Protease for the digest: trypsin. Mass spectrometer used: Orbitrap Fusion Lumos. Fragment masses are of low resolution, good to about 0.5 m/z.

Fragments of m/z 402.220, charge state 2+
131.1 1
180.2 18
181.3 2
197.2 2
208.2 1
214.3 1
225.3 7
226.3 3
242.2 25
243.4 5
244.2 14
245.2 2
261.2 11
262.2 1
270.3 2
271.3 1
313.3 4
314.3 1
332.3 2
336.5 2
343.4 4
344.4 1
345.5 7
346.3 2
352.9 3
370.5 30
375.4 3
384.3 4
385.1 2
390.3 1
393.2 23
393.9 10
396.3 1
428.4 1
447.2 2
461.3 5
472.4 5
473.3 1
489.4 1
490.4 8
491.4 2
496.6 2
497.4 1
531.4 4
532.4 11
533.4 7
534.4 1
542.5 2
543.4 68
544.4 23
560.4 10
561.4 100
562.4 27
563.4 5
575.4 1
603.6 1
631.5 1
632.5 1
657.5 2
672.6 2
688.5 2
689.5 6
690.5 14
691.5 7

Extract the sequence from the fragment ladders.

The precursor ion (m/z 402.220, charge 2+) has a neutral mass of 802.425 Da.

y ladder from the C-terminus, baseline water + proton = 19.018:
y2 244.2: +225.2 = perhaps K/Q + P (order unknown)
y3 343.4: +99.2 = V
y4 472.4: +129.0 = E
y5 543.4: +71.0 = A
y6 690.5: +147.1 = a gap consistent with F, or M(+15.99)
Taking the last y ion from MH+ leaves 112.9 = L/I

b series, N-terminal residue first, counted from a proton (1.007):
b2 261.2: +260.2 = perhaps E + M, or F + L/I, or L/I + M(+15.99), or P + Y (order unknown)
b3 332.3: +71.1 = A
b4 461.3: +129.0 = E
b5 560.4: +99.1 = V
MH+ - H2O - last b ion: 225.0 = perhaps K/Q + P (order unknown)

So far the sequence reads L(147.1 Da)AEV(225.2 Da), with masses in place of the unread parts. L is written for L/I.

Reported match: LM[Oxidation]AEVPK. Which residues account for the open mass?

M[Oxidation] accounts for the 147.1 gap (calc. 147.035).
PK accounts for the 225.2 gap (calc. 225.148).
Peptide mass: 802.426 Da (calculated).

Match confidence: high
Peak identities: 244.2: y2, 261.2: b2, 332.3: b3, 343.4: y3, 393.2: prec-18^2, 461.3: b4, 472.4: y4, 473.3: y4 M+1, 532.4: a5, 542.5: b5-18, 543.4: y5, 544.4: y5 M+1, 560.4: b5, 690.5: y6, 691.5: y6 M+1